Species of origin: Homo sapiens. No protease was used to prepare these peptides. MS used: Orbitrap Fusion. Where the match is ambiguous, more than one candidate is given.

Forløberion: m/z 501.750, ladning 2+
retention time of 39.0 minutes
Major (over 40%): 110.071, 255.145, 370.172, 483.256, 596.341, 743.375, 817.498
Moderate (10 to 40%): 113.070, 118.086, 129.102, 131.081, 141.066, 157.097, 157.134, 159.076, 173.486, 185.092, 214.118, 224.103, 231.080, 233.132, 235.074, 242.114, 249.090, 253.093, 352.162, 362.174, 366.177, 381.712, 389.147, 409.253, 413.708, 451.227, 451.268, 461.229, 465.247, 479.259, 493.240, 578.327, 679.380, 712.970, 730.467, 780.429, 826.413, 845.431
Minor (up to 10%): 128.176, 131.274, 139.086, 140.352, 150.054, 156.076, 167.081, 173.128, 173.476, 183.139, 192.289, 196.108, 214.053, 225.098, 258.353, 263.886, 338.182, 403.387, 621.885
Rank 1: GTTM[Oxidation]IIDHV (0.65) or GTTM[Oxidation]ILDHV (0.30)
These differ only by I and L, which have the same mass.
What each peak is (best match):
- y1, 118.086
- y2, 255.145
- y3, 370.172
- y4, 483.256
- y5, 596.341
- y6, 743.375
- b2, 159.076
- y3-H2O, 352.162
- y4-H2O, 465.247
- y5-H2O, 578.327
- y6-CH4SO, 679.380
- y7-CH4SO, 780.429
- y7-H2O, 826.413
- y7-H2O²⁺, 413.708
- b2-H2O, 141.066
- b3-H2O, 242.114
- b4-H2O, 389.147
- a2, 131.081
- prec-NH3²⁺, 493.240
- int. DH-CO, 225.098
- int. TM[Oxidation]-H2O, 231.080
- int. TM[Oxidation], 249.090
- int. DH, 253.093
- int. TM[Oxidation]I, 362.174
- int. IDH, 366.177
- int. IIDH, 479.259
- H immonium, 110.071